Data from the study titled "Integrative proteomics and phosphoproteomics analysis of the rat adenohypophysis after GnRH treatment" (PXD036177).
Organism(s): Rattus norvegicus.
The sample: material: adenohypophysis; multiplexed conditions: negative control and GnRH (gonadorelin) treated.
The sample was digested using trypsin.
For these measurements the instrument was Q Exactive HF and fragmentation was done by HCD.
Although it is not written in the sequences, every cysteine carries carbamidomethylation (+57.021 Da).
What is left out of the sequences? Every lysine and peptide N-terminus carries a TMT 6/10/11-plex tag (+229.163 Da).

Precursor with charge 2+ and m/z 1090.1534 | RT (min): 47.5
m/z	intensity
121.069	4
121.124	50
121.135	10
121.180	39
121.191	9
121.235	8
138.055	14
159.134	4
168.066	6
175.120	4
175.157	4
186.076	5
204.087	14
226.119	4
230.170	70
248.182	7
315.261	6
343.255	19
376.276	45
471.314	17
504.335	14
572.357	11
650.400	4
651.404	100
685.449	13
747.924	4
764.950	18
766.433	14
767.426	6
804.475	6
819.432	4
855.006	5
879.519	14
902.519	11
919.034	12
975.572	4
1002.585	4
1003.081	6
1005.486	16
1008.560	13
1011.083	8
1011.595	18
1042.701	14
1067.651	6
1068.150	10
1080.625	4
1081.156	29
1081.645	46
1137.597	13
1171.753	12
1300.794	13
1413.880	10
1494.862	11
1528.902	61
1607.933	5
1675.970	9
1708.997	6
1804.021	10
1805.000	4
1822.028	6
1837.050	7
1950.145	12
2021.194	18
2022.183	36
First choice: LQTLKEELDFQK [99%]
Modified residues: only the fixed ones
Error: +2.5 ppm
Bonds covered: 11 of 11
Measured neutral mass: 2178.292 Da
Order not fixed by the main ion series: none
Interpreted peaks:
121.069	4	unassigned
121.124	50	unassigned
121.135	10	unassigned
121.180	39	unassigned
121.191	9	unassigned
121.235	8	unassigned
138.055	14	unassigned
159.134	4	unassigned
168.066	6	unassigned
175.120	4	unassigned
175.157	4	unassigned
186.076	5	unassigned
204.087	14	unassigned
226.119	4	unassigned
230.170	70	cleaved tag
248.182	7	unassigned
315.261	6	a1
343.255	19	b1
376.276	45	y1
471.314	17	b2
504.335	14	y2
572.357	11	b3
650.400	4	unassigned
651.404	100	y3
685.449	13	b4
747.924	4	y8++
764.950	18	b9++
766.433	14	y4
767.426	6	unassigned
804.475	6	y9++
819.432	4	unassigned
855.006	5	y10++
879.519	14	y5
902.519	11	b11++
919.034	12	y11++
975.572	4	unassigned
1002.585	4	unassigned
1003.081	6	unassigned
1005.486	16	unassigned
1008.560	13	y6
1011.083	8	unassigned
1011.595	18	unassigned
1042.701	14	b5
1067.651	6	unassigned
1068.150	10	unassigned
1080.625	4	unassigned
1081.156	29	precursor-H2O++
1081.645	46	precursor-NH3++
1137.597	13	y7
1171.753	12	b6
1300.794	13	b7
1413.880	10	b8
1494.862	11	y8
1528.902	61	b9
1607.933	5	y9
1675.970	9	b10
1708.997	6	y10
1804.021	10	b11
1805.000	4	unassigned
1822.028	6	unassigned
1837.050	7	y11
1950.145	12	unassigned
2021.194	18	unassigned
2022.183	36	unassigned